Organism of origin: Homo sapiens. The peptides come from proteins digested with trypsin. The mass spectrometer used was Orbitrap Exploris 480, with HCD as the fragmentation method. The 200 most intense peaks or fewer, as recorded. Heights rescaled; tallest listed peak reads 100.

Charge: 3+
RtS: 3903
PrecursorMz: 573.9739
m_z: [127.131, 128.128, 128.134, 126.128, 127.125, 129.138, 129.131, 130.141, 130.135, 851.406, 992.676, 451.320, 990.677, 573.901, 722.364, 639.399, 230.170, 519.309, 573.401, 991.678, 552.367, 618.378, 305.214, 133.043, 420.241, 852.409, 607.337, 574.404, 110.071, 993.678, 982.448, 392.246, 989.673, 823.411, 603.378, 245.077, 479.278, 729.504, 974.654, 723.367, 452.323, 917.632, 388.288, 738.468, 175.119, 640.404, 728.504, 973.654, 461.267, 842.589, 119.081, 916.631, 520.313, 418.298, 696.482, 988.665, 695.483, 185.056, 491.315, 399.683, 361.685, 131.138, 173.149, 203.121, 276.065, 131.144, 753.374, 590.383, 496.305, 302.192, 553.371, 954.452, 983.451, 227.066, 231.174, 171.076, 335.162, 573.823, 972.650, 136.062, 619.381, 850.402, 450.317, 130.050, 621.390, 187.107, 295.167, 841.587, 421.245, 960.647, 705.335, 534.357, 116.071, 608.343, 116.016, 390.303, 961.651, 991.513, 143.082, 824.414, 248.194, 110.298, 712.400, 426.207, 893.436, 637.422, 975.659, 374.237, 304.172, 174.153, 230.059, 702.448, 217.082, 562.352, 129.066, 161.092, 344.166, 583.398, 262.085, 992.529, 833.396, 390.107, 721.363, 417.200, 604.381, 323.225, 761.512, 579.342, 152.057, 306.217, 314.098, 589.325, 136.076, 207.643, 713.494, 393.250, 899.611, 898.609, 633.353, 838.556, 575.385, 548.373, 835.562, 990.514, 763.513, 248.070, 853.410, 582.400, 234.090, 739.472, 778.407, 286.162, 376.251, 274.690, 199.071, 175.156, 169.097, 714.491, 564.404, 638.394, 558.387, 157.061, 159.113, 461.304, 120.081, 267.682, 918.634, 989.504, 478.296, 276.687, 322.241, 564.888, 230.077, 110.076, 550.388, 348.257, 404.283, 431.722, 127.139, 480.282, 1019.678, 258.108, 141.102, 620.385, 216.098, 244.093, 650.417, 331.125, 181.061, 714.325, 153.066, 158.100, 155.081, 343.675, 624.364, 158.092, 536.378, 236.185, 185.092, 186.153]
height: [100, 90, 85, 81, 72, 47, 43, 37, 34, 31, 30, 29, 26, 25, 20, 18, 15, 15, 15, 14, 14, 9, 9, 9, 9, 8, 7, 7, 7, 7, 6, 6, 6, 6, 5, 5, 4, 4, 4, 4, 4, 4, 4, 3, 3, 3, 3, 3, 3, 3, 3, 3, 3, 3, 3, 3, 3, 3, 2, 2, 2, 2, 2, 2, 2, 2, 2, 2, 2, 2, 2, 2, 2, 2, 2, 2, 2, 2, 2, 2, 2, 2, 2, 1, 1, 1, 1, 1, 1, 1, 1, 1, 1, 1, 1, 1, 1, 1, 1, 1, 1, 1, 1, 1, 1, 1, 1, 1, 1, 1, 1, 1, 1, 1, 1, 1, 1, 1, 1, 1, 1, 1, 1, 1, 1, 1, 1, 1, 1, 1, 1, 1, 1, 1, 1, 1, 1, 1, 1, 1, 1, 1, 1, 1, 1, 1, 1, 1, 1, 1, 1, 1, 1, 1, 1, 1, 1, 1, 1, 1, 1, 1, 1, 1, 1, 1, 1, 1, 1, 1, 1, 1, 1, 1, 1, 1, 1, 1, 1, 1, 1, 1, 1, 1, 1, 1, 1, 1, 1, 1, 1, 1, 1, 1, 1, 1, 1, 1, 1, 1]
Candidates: {"(+304.21)-SSQDEMVSTK(+304.21)": 0.99}
Monoisotopic mass: 1718.9006 Da; Error: -0.4 ppm; Intensity explained: 68%; Protein match: E3 ubiquitin-protein ligase Praja-2 (PJA2, O43164); Position in protein: 259-268; Neutral mass: 1718.900 Da; Order not fixed by the main ion series: none
Explained peaks: 451.32 [y1 +K(+304.21)], 552.37 [y2 +T], 276.69 [y2++], 639.40 [y3 +S], 738.47 [y4 +V], 392.25 [b1 +(+304.21)-S], 479.28 [b2 +S], 607.34 [b3 +Q], 722.36 [b4 +D], 851.41 [b5 +E], 982.45 [b6 +M], 534.36 [y2-H2O], 267.68 [y2-H2O++], 621.39 [y3-H2O], 461.27 [b2-H2O], 589.33 [b3-H2O], 705.34 [b4-NH3], 833.40 [b5-H2O], 579.34 [a3], 823.41 [a5], 954.45 [a6], 331.13 [int(SQD)], 305.21 [cleaved tag], 126.13 [reporter], 127.13 [reporter], 127.13 [reporter], 127.14 [reporter], 128.13 [reporter], 128.13 [reporter], 129.13 [reporter], 129.14 [reporter], 130.14 [reporter], 130.14 [reporter], 131.14 [reporter], 131.14 [reporter], 306.22 [cleaved tag isotope], 393.25 [b1 isotope], 452.32 [y1 isotope], 480.28 [b2 isotope], 553.37 [y2 isotope], 608.34 [b3 isotope], 640.40 [y3 isotope], 723.37 [b4 isotope], 739.47 [y4 isotope], 824.41 [a5 isotope], 852.41 [b5 isotope], 853.41 [b5 2nd isotope], 983.45 [b6 isotope]